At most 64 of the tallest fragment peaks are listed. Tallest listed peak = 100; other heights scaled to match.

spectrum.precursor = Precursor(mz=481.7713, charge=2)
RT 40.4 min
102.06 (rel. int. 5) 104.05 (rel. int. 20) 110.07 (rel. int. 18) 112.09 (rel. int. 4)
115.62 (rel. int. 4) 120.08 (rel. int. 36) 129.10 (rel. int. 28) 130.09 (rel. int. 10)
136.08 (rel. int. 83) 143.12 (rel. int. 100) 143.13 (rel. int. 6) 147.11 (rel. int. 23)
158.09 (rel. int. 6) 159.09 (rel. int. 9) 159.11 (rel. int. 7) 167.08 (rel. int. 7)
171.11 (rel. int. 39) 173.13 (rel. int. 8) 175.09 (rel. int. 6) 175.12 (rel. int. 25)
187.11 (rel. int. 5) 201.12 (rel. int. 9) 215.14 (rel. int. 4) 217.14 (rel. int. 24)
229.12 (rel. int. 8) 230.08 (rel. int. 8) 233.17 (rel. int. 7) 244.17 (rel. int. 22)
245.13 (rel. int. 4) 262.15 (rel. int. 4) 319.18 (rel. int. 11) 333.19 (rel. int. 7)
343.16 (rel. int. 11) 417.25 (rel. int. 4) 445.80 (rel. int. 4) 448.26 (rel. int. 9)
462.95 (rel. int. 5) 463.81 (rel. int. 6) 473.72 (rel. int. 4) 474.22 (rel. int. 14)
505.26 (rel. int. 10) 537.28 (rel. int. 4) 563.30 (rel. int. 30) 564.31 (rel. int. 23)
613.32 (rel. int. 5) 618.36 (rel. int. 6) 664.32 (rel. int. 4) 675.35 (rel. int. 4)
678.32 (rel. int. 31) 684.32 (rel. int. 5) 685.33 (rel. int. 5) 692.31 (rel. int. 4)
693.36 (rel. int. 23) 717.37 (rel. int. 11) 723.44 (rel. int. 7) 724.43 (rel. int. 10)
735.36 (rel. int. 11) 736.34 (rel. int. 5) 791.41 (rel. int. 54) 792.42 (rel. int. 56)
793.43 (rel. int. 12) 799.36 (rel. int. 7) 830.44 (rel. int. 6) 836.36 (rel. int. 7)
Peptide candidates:
1. AVVEFIER, confident
Precursor mass error: +4.9 ppm; Bond coverage: 5 of 7; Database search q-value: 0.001; From protein: Acetyl-CoA carboxylase, mitochondrial (HFA1, P32874); Location: 2219-2226; Species: Saccharomyces cerevisiae
Peak identities: 102.06 (imm(E)), 112.09 (imm(R-NH3)), 120.08 (imm(F)), 143.12 (a2), 158.09 (y1-NH3), 171.11 (b2), 175.12 (y1), 417.25 (y3), 564.31 (y4), 675.35 (y5-H2O), 693.36 (y5), 792.42 (y6)

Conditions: Sample: Saccharomyces cerevisiae. Sample conditions: material: mitochondria; genotype: fmp40 deletion; method: Orbitrap Exploris 480, DDA positive mode. The protein sample was treated with trypsin for digestion. The experiment used HCD for fragmentation.